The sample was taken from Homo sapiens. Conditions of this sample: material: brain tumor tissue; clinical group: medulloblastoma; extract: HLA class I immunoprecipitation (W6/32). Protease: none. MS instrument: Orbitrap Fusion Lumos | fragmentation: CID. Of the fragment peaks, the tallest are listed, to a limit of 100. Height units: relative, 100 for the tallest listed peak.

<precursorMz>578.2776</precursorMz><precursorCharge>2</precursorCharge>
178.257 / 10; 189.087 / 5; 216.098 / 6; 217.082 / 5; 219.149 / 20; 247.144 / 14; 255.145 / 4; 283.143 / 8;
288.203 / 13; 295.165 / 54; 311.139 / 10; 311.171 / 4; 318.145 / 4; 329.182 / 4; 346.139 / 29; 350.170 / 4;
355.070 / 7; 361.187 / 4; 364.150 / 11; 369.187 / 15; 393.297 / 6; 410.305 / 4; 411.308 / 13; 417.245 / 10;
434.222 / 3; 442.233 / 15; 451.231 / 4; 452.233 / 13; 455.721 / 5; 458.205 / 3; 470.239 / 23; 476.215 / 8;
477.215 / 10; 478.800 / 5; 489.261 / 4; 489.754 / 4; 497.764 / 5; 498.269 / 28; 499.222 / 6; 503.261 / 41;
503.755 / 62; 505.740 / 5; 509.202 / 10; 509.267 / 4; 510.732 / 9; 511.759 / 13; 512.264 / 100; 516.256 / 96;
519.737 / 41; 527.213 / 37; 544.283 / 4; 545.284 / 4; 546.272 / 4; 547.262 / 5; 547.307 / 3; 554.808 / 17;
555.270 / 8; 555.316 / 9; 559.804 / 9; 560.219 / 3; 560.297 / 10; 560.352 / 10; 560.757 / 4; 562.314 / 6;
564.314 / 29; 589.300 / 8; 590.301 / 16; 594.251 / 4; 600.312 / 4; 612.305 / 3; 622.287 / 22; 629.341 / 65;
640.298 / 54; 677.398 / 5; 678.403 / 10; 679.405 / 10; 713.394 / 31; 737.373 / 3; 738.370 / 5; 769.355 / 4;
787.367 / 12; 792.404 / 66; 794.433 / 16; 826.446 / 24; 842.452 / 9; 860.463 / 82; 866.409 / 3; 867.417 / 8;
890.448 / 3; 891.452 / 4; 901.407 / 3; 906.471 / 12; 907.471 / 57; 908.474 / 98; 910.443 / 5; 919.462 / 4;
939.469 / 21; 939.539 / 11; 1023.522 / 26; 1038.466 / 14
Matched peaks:
255.145	y2 +HV
369.187	y3 +N
516.256	y4 +F
629.341	y5 +I
792.404	y6 +Y
939.469	y7 +F
470.239	y7²⁺
217.082	b2 +DT
364.150	b3 +F
527.213	b4 +Y
640.298	b5 +I
787.367	b6 +F
901.407	b7 +N
1038.466	b8 +H
519.737	b8²⁺
511.759	y8-H2O²⁺
346.139	b3-H2O
509.202	b4-H2O
622.287	b5-H2O
769.355	b6-H2O
510.732	b8-H2O²⁺
189.087	a2
499.222	a4
612.305	a5
512.264	IFNH internal
Putative peptide: DTFYIFNHV
Conf.: 99%
Elemental formula: C56H74N12O15
Theoretical neutral mass: 1154.5397 Da
Intensity explained: 40%
Cleavages seen: 7 of 8
Protein match: Transmembrane 9 superfamily member 2 (TM9SF2, Q99805)
Species: Homo sapiens
Another precursor seems to contribute: FVNDIFERI [z=2] - b2 247.144, y2 288.203, b3 361.187, y3 417.245, b4 476.215, y4 564.314, b5 589.300, y5 677.398, y7 906.471